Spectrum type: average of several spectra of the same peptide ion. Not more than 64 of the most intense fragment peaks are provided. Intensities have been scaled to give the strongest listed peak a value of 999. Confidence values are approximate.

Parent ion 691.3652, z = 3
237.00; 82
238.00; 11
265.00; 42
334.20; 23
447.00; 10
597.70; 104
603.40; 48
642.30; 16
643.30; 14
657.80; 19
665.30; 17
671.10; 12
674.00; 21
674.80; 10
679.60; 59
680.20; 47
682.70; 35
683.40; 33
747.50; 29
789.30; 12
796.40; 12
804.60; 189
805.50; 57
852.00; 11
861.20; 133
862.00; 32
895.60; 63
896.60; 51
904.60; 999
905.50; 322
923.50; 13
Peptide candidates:
* TYSINEGNYIKFPNGVKK, probability 90%
Mods: none | Calculated monoisotopic mass: 2071.0738 Da | Cleavages seen: 5 of 17 | Source protein: Fructose-1,6-bisphosphatase class 1 (fbp, P0A993) | Protein positions: 202-219 | Species: Escherichia coli
Annotation:
904.60  y16 2+
804.60  y14 2+
861.20  y15 2+
597.70  y10 2+
237.00  a2
895.60  y16-H2O 2+
603.40  y16 3+
265.00  b2
682.70  y12 2+
334.20  b3-H2O
674.00  y12-H2O 2+

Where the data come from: The biological source of the sample is Escherichia coli. The data were collected using CID fragmentation. Fragment m/z values are accurate only to about 0.5.